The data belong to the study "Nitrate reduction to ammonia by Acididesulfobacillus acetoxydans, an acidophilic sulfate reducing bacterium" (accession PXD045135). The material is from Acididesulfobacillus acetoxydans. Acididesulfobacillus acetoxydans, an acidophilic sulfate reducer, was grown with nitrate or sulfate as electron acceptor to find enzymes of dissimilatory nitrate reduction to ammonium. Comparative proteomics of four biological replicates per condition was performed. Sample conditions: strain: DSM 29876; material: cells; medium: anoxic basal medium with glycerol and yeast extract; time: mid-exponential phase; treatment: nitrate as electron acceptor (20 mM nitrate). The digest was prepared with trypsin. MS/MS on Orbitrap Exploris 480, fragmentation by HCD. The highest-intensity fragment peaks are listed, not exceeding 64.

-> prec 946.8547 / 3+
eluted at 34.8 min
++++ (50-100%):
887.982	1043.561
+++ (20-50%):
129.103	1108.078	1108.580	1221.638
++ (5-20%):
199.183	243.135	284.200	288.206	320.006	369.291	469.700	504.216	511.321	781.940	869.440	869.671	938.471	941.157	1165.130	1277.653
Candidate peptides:
1. LIGINLEPVDPDQETLGEIRPLPPGR	strong, 90%
Modified residues: none
Molecular formula: C126H208N34O40
Theoretical neutral mass: 2837.5287 Da
Error: +4.8 ppm
Bond coverage: 7 of 25
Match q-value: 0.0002
From protein: Ribulose-phosphate binding barrel protein (DEACI_2003, A0A8S0Y3N4)
Location: 98-123
Organism: Acididesulfobacillus acetoxydans
Marked peaks: 781.940 is y14^2, 887.982 is y16^2, 1043.561 is y19^2, 1108.078 is y20^2, 1221.638 is y22^2, 284.200 is b3, 511.321 is b5, 199.183 is a2, 243.135 is int(LE), 1108.580 is y20^2+i